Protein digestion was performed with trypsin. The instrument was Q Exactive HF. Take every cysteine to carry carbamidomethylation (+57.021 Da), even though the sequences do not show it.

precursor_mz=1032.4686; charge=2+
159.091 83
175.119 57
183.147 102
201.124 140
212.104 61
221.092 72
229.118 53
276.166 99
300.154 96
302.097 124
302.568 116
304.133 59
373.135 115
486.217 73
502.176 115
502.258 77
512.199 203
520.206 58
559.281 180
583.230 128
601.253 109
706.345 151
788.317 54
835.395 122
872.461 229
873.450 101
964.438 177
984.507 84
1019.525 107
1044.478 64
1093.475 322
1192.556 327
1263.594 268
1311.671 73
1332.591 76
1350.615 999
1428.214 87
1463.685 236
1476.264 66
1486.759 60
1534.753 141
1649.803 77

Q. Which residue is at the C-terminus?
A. Arginine, written R.

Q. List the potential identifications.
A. EVADDAISAVEEEFGPETR
Conf.: 90%
Next best: none close

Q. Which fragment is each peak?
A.
1350.615  y12
1192.556  y10
1093.475  y9
1263.594  y11
1463.685  y13
512.199  b5-H2O
559.281  y5
964.438  y8
706.345  y6
1534.753  y14
201.124  a2
583.230  b6-H2O
302.097  internal ADD
835.395  y7
373.135  internal ADDA
601.253  b6
276.166  y2
300.154  b3
502.258  y4
1332.591  y12-H2O
175.119  y1
229.118  b2

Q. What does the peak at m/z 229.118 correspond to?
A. m/z 229.118 corresponds to b2, i.e. the first 2 residues (EV), charge 1+.

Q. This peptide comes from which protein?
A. Retinol dehydrogenase 12 (ASPBRDRAFT_162852, A0A1L9U648), residues 70 to 88.